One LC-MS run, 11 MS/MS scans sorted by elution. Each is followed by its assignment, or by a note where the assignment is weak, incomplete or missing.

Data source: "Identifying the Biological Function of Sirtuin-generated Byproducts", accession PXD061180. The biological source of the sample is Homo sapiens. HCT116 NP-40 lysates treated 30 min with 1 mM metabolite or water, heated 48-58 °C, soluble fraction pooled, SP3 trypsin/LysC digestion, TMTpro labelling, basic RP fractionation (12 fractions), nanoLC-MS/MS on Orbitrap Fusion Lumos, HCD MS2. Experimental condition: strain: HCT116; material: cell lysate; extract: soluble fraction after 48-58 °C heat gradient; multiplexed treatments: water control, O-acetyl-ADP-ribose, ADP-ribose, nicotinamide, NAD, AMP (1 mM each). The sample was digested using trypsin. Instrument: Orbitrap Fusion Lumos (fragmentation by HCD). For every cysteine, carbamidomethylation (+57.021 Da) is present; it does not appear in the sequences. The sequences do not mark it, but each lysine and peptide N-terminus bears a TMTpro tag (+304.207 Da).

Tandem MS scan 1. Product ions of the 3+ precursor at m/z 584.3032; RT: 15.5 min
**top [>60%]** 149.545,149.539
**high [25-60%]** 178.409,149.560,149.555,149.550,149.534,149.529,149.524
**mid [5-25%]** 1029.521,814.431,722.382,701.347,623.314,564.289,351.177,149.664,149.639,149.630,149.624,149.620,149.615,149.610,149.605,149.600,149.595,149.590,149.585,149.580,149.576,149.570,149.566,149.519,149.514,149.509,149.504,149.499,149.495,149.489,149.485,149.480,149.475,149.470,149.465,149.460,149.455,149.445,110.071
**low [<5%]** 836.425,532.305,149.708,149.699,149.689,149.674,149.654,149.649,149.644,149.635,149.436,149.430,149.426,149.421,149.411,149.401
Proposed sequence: TGCVNTLHFNQR (0.60); something else (0.40)
Ions assigned:
m/z 110.071: immonium H
m/z 351.177: y(5)^2
m/z 564.289: y(4)
m/z 623.314: b(3)
m/z 701.347: y(5)
m/z 722.382: b(4)
m/z 814.431: y(6)
m/z 836.425: b(5)
m/z 1029.521: y(8)

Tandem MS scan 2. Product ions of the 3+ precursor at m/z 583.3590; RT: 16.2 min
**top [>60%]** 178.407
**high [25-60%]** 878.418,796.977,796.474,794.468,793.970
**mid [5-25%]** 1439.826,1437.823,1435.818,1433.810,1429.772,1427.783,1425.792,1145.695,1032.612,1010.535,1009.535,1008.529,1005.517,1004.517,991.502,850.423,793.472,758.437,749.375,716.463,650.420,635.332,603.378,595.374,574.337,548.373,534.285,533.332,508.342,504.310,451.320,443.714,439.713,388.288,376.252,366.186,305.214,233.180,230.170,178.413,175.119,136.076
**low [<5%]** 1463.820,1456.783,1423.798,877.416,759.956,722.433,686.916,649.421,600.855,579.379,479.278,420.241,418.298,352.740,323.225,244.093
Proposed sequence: AQVLAQERPK (0.80); something else (0.20)
Ions assigned:
m/z 305.214: cleaved tag
m/z 352.740: y(3)^2
m/z 376.252: b(1)
m/z 451.320: y(1)
m/z 504.310: b(2)
m/z 548.373: y(2)
m/z 600.855: b(8)^2
m/z 603.378: b(3)
m/z 686.916: y(9)^2
m/z 716.463: b(4)
m/z 1032.612: y(6)
m/z 1145.695: y(7)

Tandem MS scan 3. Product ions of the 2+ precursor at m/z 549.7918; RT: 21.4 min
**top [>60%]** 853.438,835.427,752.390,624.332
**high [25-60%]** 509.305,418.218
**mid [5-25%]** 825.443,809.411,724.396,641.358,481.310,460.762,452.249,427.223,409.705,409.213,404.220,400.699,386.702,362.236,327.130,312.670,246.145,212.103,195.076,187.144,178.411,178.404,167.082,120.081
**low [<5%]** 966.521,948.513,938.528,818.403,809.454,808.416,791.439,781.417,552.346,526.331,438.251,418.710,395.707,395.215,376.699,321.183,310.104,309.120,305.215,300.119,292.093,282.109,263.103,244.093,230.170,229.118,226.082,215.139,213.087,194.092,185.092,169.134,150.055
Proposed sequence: GFDQTIN (0.99)
Monoisotopic mass: 1097.5678 Da | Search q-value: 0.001 | Source protein: U6 snRNA-associated Sm-like protein LSm8 (LSM8, O95777) | Cleavage: one end was not made by the enzyme
Ions assigned:
m/z 120.081: immonium F
m/z 187.144: int(TI-CO)
m/z 215.139: int(TI)
m/z 229.118: y(2)-NH3
m/z 244.093: int(DQ)
m/z 246.145: y(2)
m/z 263.103: int(FD)
m/z 305.215: cleaved tag
m/z 362.236: b(1)
m/z 481.310: a(2)
m/z 509.305: b(2)
m/z 624.332: b(3)
m/z 724.396: a(4)
m/z 752.390: b(4)
m/z 825.443: a(5)
m/z 835.427: b(5)-H2O
m/z 853.438: b(5)
m/z 938.528: a(6)
m/z 948.513: b(6)-H2O
m/z 966.521: b(6)

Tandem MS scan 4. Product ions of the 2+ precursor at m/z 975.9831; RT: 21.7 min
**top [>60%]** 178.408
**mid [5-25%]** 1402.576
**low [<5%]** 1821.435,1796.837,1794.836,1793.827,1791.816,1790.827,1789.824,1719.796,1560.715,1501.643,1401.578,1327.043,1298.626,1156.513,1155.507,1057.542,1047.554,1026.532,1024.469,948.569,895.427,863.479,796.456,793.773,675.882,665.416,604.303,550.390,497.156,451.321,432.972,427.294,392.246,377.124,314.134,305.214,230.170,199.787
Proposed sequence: SSCQQEMMDVK (0.90)
Monoisotopic mass: 1949.9506 Da | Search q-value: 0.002 | Source protein: Acyl-protein thioesterase 1 (LYPLA1, O75608) | Cleavage: one end was not made by the enzyme
Ions assigned:
m/z 305.214: cleaved tag
m/z 392.246: b(1)
m/z 451.321: y(1)
m/z 550.390: y(2)
m/z 665.416: y(3)
m/z 796.456: y(4)
m/z 895.427: b(5)
m/z 1024.469: b(6)
m/z 1155.507: b(7)
m/z 1401.578: b(9)
m/z 1402.576: b(9) 13C

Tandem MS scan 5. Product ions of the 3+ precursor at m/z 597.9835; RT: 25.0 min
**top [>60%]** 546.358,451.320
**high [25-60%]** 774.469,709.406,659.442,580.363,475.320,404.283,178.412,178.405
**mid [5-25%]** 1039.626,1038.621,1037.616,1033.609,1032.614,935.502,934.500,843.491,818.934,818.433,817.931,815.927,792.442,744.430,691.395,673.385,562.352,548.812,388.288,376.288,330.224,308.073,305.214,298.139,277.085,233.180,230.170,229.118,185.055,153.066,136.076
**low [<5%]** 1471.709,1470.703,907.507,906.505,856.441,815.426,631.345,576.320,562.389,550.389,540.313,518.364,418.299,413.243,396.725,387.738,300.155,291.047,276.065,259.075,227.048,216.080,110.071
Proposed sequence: VAALDCM(ox)EEK at M+2 (0.99)
Monoisotopic mass: 1788.9247 Da | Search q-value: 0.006 | Source protein: Sulfhydryl oxidase 2 (QSOX2, Q6ZRP7)
Ions assigned:
m/z 229.118: int(LD)
m/z 259.075: int(M(ox)E-H2O)
m/z 276.065: int(DC)
m/z 277.085: int(M(ox)E)
m/z 300.155: int(ALD)
m/z 305.214: cleaved tag
m/z 308.073: int(CM(ox))
m/z 376.288: a(1)
m/z 404.283: b(1)
m/z 451.320: y(1)
m/z 475.320: b(2)
m/z 518.364: a(3)
m/z 546.358: b(3)
m/z 562.352: y(2)-H2O
m/z 580.363: y(2)
m/z 659.442: b(4)
m/z 691.395: y(3)-H2O
m/z 709.406: y(3)
m/z 774.469: b(5)
m/z 792.442: y(4)-CH4SO
m/z 856.441: y(4)
m/z 906.505: a(6)
m/z 907.507: a(6) 13C
m/z 934.500: b(6)
m/z 935.502: b(6) 13C

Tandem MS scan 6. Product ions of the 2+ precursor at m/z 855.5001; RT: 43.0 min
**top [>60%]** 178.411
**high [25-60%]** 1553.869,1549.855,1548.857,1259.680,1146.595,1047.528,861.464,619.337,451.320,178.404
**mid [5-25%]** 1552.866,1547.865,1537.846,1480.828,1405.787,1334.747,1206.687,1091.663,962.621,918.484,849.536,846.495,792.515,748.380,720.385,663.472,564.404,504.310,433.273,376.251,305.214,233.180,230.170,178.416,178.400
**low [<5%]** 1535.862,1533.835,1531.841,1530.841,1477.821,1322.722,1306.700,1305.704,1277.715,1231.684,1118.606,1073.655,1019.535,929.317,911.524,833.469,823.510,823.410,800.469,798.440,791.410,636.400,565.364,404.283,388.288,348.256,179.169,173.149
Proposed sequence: AGADELGEVIK (0.99)
Monoisotopic mass: 1708.9856 Da | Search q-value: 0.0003 | Source protein: Protein SET (SET, Q01105) | Cleavage: one end was not made by the enzyme
Ions assigned:
m/z 305.214: cleaved tag
m/z 348.256: a(1)
m/z 376.251: b(1)
m/z 433.273: b(2)
m/z 451.320: y(1)
m/z 504.310: b(3)
m/z 564.404: y(2)
m/z 619.337: b(4)
m/z 663.472: y(3)
m/z 720.385: a(5)
m/z 748.380: b(5)
m/z 792.515: y(4)
m/z 833.469: a(6)
m/z 846.495: parent-H2O^2
m/z 849.536: y(5)
m/z 861.464: b(6)
m/z 918.484: b(7)
m/z 962.621: y(6)
m/z 1019.535: a(8)
m/z 1047.528: b(8)
m/z 1073.655: y(7)-H2O
m/z 1091.663: y(7)
m/z 1118.606: a(9)
m/z 1146.595: b(9)
m/z 1206.687: y(8)
m/z 1231.684: a(10)
m/z 1259.680: b(10)
m/z 1334.747: y(10)

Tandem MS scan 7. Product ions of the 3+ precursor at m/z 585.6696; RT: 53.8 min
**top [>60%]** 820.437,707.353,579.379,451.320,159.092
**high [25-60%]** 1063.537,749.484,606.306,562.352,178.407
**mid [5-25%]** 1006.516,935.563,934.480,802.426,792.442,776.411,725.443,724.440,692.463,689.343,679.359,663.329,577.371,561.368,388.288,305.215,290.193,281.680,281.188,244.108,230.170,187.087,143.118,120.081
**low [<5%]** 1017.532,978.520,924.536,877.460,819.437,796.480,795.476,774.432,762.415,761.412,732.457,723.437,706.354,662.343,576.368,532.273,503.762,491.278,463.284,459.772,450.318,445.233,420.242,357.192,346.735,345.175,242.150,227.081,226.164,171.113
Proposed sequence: S(fo)ADTLWGIQK (0.90)
Monoisotopic mass: 1753.9860 Da | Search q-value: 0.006 | Source protein: L-lactate dehydrogenase A chain (LDHA, P00338)
Ions assigned:
m/z 143.118: int(GI-CO)
m/z 159.092: immonium W
m/z 171.113: int(GI)
m/z 226.164: y(1)^2
m/z 242.150: int(IQ)
m/z 244.108: int(WG)
m/z 281.680: y(2)-NH3^2
m/z 290.193: y(2)^2
m/z 305.215: cleaved tag
m/z 346.735: y(3)^2
m/z 357.192: int(LWG)
m/z 420.242: b(1)
m/z 451.320: y(1)
m/z 459.772: y(5)-NH3^2
m/z 463.284: a(2)
m/z 491.278: b(2)
m/z 561.368: y(2)-H2O
m/z 562.352: y(2)-NH3
m/z 579.379: y(2)
m/z 606.306: b(3)
m/z 679.359: a(4)
m/z 689.343: b(4)-H2O
m/z 692.463: y(3)
m/z 707.353: b(4)
m/z 732.457: y(4)-NH3
m/z 749.484: y(4)
m/z 792.442: a(5)
m/z 802.426: b(5)-H2O
m/z 820.437: b(5)
m/z 935.563: y(5)
m/z 978.520: a(6)
m/z 1006.516: b(6)
m/z 1063.537: b(7)

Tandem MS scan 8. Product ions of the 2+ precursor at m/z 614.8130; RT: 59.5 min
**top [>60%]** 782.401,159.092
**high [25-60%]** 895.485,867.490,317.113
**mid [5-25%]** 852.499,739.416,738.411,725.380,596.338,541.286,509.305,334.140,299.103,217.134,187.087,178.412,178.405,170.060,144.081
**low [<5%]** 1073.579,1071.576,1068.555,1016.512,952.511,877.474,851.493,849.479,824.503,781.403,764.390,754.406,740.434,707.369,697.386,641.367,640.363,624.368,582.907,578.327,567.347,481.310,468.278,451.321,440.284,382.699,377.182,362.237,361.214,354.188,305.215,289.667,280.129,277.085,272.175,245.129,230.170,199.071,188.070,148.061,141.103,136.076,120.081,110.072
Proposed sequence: GFSEGLWE (0.99)
Monoisotopic mass: 1227.6096 Da | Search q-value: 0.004 | Source protein: Hepatoma-derived growth factor (HDGF, P51858) | Cleavage: one end was not made by the enzyme
Ions assigned:
m/z 120.081: immonium F
m/z 148.061: y(1)
m/z 159.092: immonium W
m/z 305.215: cleaved tag
m/z 334.140: y(2)
m/z 362.237: b(1)
m/z 481.310: a(2)
m/z 509.305: b(2)
m/z 578.327: b(3)-H2O
m/z 596.338: b(3)
m/z 697.386: a(4)
m/z 707.369: b(4)-H2O
m/z 725.380: b(4)
m/z 754.406: a(5)
m/z 764.390: b(5)-H2O
m/z 782.401: b(5)
m/z 867.490: a(6)
m/z 877.474: b(6)-H2O
m/z 895.485: b(6)

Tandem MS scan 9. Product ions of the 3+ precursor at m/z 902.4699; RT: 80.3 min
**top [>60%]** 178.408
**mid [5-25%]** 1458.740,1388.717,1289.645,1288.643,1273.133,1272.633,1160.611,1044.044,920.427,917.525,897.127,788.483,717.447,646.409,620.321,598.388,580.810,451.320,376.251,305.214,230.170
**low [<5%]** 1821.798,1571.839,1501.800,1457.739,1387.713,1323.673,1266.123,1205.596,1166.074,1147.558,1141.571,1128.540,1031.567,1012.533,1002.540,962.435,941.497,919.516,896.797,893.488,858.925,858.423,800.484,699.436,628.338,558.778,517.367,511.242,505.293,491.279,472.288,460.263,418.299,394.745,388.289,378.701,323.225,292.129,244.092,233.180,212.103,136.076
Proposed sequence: AEDNADTLALVFEAPNQEK plus a sodium ion in place of a proton (+21.982 Da), site not determined (0.90)
Source protein: Proliferating cell nuclear antigen (PCNA, P12004)
Ions assigned:
m/z 305.214: cleaved tag
m/z 376.251: b(1)
m/z 451.320: y(1)
m/z 460.263: y(5)^2
m/z 505.293: b(2)
m/z 620.321: b(3)
m/z 893.488: y(13)^2
m/z 896.797: parent-NH3^3
m/z 897.127: parent-NH3^3 13C
m/z 919.516: y(5)
m/z 920.427: b(6)
m/z 1141.571: y(7)
m/z 1205.596: b(9)
m/z 1288.643: y(8)
m/z 1289.645: y(8) 13C
m/z 1387.713: y(9)
m/z 1388.717: y(9) 13C
m/z 1571.839: y(11)

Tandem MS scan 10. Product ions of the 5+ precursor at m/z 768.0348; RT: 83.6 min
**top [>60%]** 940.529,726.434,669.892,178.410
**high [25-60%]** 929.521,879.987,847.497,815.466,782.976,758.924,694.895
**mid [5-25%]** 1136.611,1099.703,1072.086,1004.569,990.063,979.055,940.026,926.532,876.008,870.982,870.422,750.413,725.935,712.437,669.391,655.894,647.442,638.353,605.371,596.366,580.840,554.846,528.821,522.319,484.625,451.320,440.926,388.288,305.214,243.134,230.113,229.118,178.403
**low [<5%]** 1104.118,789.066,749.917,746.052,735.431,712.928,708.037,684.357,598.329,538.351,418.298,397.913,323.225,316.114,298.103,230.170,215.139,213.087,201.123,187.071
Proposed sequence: IKEETEIIEGEVVEIQIDRPATGT(-h2o)GSK (0.65); IKEETEIIEGEVVEIQIDRPAT(-h2o)GTGSK (0.15); IKEETEIIEGEVVEIQIDRPATGTGS(-h2o)K (0.05); something else (0.15)
The doubt is over which residue is modified.
Source protein: RuvB-like 2 (RUVBL2, Q9Y230)
Ions assigned, assuming the first:
m/z 187.071: int(EG)
m/z 201.123: int(EV-CO)
m/z 215.139: int(EI-CO)
m/z 229.118: int(EV)
m/z 230.113: int(ATG)
m/z 243.134: int(EI)
m/z 298.103: int(EGE-H2O)
m/z 305.214: cleaved tag
m/z 316.114: int(EGE)
m/z 418.298: b(1)
m/z 451.320: y(1)
m/z 538.351: y(2)
m/z 554.846: b(4)^2
m/z 580.840: y(9)^2
m/z 596.366: b(5)-H2O^2
m/z 605.371: b(5)^2
m/z 638.353: y(10)^2
m/z 669.892: b(6)^2
m/z 694.895: y(11)^2
m/z 726.434: b(7)^2
m/z 735.431: y(5)
m/z 749.917: y(12)-H2O^2
m/z 750.413: y(12)-NH3^2
m/z 758.924: y(12)^2
m/z 782.976: b(8)^2
m/z 815.466: y(13)^2
m/z 847.497: b(9)^2
m/z 870.982: y(14)-H2O^2
m/z 876.008: b(10)^2
m/z 879.987: y(14)^2
m/z 929.521: y(15)^2
m/z 940.529: b(11)^2
m/z 979.055: y(16)^2
m/z 990.063: b(12)^2
m/z 1004.569: y(8)
m/z 1072.086: y(18)^2
m/z 1104.118: b(14)^2
m/z 1136.611: y(19)^2

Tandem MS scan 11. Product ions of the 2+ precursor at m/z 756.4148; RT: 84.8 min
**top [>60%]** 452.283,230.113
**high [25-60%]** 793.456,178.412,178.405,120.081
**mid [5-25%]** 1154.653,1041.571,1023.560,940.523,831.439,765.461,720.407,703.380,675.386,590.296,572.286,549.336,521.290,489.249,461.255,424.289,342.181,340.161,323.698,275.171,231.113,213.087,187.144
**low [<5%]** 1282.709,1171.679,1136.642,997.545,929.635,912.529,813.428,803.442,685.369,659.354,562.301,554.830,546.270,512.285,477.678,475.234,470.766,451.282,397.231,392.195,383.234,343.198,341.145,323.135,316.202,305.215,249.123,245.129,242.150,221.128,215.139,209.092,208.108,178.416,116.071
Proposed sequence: FPPFFTLQPN (0.99)
Monoisotopic mass: 1510.8145 Da | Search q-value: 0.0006 | Source protein: Vacuolar protein-sorting-associated protein 25 (VPS25, Q9BRG1) | Cleavage: one end was not made by the enzyme
Ions assigned:
m/z 120.081: immonium F
m/z 187.144: int(TL-CO)
m/z 213.087: y(2)-NH3
m/z 215.139: int(TL)
m/z 221.128: int(FT-CO)
m/z 230.113: y(2)
m/z 231.113: int(FT-H2O)
m/z 242.150: int(LQ)
m/z 245.129: int(PF)
m/z 249.123: int(FT)
m/z 305.215: cleaved tag
m/z 340.161: y(3)-H2O
m/z 341.145: y(3)-NH3
m/z 342.181: int(PPF)
m/z 343.198: int(TLQ)
m/z 392.195: int(PFF)
m/z 424.289: a(1)
m/z 452.283: b(1)
m/z 489.249: int(PPFF)
m/z 549.336: b(2)
m/z 590.296: int(PPFFT)
m/z 703.380: int(PPFFTL)
m/z 765.461: a(4)
m/z 793.456: b(4)
m/z 912.529: a(5)
m/z 940.523: b(5)
m/z 1023.560: b(6)-H2O
m/z 1041.571: b(6)
m/z 1136.642: b(7)-H2O
m/z 1154.653: b(7)
m/z 1282.709: b(8)